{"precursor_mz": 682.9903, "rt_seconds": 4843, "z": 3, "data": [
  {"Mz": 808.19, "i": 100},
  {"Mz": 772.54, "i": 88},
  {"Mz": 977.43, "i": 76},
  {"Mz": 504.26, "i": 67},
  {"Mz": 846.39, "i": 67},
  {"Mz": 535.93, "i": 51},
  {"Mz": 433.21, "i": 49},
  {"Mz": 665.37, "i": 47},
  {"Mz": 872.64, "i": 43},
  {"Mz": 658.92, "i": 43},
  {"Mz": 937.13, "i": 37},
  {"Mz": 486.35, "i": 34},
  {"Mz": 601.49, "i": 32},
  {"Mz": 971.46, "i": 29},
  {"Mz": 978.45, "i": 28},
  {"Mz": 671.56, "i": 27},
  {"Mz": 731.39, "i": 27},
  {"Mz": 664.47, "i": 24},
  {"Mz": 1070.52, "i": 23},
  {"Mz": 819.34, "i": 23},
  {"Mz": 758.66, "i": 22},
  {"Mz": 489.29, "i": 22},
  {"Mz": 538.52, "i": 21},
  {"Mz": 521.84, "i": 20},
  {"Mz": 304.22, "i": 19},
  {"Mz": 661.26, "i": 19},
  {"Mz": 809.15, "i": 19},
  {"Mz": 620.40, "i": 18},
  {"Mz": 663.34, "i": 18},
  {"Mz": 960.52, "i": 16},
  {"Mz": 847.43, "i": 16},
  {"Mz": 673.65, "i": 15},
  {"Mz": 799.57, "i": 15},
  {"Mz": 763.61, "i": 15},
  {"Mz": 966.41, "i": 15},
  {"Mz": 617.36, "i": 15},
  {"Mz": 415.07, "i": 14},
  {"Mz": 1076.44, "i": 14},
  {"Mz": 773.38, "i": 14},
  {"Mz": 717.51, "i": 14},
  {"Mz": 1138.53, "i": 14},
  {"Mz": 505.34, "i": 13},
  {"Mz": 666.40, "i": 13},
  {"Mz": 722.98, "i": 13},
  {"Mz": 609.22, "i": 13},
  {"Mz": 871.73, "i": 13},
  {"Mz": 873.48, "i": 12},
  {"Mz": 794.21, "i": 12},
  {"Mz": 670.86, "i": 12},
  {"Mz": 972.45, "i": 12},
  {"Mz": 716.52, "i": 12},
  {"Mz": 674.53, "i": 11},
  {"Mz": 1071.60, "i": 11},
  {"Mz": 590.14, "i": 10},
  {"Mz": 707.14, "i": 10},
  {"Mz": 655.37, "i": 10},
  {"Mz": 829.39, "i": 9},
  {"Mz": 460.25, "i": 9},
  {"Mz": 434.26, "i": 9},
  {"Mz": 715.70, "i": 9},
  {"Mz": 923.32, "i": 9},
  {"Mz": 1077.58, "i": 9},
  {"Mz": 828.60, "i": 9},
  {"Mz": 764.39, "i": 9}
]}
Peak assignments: y2 (304.22), y3 (433.21), y3 isotope (434.26), b9 2+ (486.35), y8 2+ (489.29), y4 (504.26), y4 isotope (505.34), b10 2+ (535.93), b11 2+ (601.49), y5 (617.36), y10 2+ (620.40), b12 2+ (658.92), y6 (731.39), b14 2+ (772.54), b15 2+ (808.19), y7-NH3 (829.39), y7 (846.39), y7 isotope (847.43), b16 2+ (872.64), b17 2+ (937.13), b9 (971.46), b9 isotope (972.45), y8 (977.43), y8 isotope (978.45), b10 (1070.52), b10 isotope (1071.60), y9 (1076.44), y9 isotope (1077.58)
Peptide: GK[+14.0157]GGFEFAYVMDNLAEER 0.50 / GKGGFE[+14.0157]FAYVMDNLAEER 0.35 / something else 0.15
The site of the modification is ambiguous.
Observed mass: 2045.949 Da

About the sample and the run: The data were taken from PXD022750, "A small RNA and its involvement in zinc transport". The analysed material came from Haloferax volcanii. Recorded for this sample: strain: H66; genotype: wild type; material: cells; extract: cytosolic fraction; medium: Hv-Ca medium with uracil; time: exponential phase (OD650 0.6-0.74). Digestion enzyme: trypsin. Mass spectrometer LTQ Orbitrap Velos, fragmentation CID. Fragment tolerance: 0.5 m/z.